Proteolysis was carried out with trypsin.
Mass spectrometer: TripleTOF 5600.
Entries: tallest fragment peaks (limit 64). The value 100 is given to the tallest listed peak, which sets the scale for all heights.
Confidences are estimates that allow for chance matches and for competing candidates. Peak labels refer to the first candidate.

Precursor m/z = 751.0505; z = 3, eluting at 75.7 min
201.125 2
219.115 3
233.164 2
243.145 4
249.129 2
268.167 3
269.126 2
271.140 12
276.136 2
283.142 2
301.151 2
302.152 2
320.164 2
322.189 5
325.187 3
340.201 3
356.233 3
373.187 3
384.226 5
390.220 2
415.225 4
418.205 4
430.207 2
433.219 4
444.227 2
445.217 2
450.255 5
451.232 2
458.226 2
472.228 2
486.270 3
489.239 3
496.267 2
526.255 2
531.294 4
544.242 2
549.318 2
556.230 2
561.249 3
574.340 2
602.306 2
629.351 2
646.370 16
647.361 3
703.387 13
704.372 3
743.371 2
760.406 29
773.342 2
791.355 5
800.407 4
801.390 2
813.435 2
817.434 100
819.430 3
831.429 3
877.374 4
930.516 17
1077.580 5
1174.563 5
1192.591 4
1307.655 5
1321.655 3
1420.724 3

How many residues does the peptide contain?
The peptide has 22 residues.

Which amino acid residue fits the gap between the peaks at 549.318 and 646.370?
The gap is 97.052, which matches proline (P), residue mass 97.053.

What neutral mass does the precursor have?
By the relation M = (m/z − 1.00728) × 3, M is 2250.130 Da.

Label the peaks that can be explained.
219.115 [int(FA)] | 243.145 [a4] | 269.126 [int(GGGP)] | 271.140 [b4] | 276.136 [int(QF)] | 283.142 [int(ATQ-H2O)] | 301.151 [int(ATQ)] | 302.152 [int(FAT-H2O)] | 320.164 [int(FAT)] | 322.189 [y2] | 325.187 [int(PVQ)] | 356.233 [a5] | 384.226 [b5] | 433.219 [y3-NH3] | 458.226 [int(TQLD)] | 531.294 [b6] | 549.318 [y4] | 629.351 [y5-NH3] | 646.370 [y5] | 703.387 [b8] | 743.371 [y7-NH3] | 760.406 [y7] | 800.407 [y8-NH3] | 813.435 [b9-H2O] | 817.434 [y8] | 831.429 [b9] | 930.516 [y9] | 1077.580 [y10] | 1174.563 [b12] | 1192.591 [y11] | 1307.655 [y12] | 1321.655 [b13] | 1420.724 [y13]

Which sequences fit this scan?
GAAAIFATQLDDFLGGGPVQFR
Certainty: very strong, 99%

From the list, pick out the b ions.
b4, b5, b6, b8, b9, b12 and b13.

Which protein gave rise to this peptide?
AIG1-type G domain-containing protein (GSONMT00017816001, A0A060Y3R1), residues 384 to 405; number of other genes with the same peptide: 8.

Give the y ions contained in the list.
y2, y4, y5, y7, y8, y9, y10, y11, y12 and y13.